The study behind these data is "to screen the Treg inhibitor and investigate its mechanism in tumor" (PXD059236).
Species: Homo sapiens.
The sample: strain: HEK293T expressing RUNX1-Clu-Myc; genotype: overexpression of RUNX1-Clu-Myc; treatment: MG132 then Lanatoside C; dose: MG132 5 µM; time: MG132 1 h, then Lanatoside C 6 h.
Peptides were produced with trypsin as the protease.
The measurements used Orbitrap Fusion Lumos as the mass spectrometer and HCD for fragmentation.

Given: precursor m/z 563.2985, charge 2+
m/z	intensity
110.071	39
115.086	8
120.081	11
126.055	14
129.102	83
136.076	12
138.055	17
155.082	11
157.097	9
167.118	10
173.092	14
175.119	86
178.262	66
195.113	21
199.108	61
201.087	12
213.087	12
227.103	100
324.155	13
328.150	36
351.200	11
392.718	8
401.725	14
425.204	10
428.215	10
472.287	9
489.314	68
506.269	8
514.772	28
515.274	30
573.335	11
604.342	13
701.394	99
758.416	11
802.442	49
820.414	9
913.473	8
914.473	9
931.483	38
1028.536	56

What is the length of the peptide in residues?
Length: 10 residues.

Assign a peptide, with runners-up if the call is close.
PPETPDSKVR
Posterior probability: 99%

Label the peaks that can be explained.
167.118 -> a(2), 175.119 -> y(1), 195.113 -> b(2), 199.108 -> internal TP, 213.087 -> internal PD, 227.103 -> internal PE, 324.155 -> b(3), 328.150 -> internal PET, 351.200 -> y(6)++, 392.718 -> y(7)-H2O++, 401.725 -> y(7)++, 425.204 -> b(4), 428.215 -> internal PDSK, 472.287 -> y(4)-NH3, 489.314 -> y(4), 514.772 -> y(9)++, 515.274 -> y(9)++ 13C, 604.342 -> y(5), 701.394 -> y(6), 802.442 -> y(7), 913.473 -> y(8)-H2O, 914.473 -> y(8)-H2O 13C, 931.483 -> y(8), 1028.536 -> y(9)

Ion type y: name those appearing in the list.
y1, y4, y5, y6, y7, y8 and y9.

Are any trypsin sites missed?
The missed-cleavage count is 1, with no cut after K8.

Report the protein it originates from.
Insulin-like growth factor 2 mRNA-binding protein 1 (IGF2BP1, Q9NZI8), residues 443 to 452.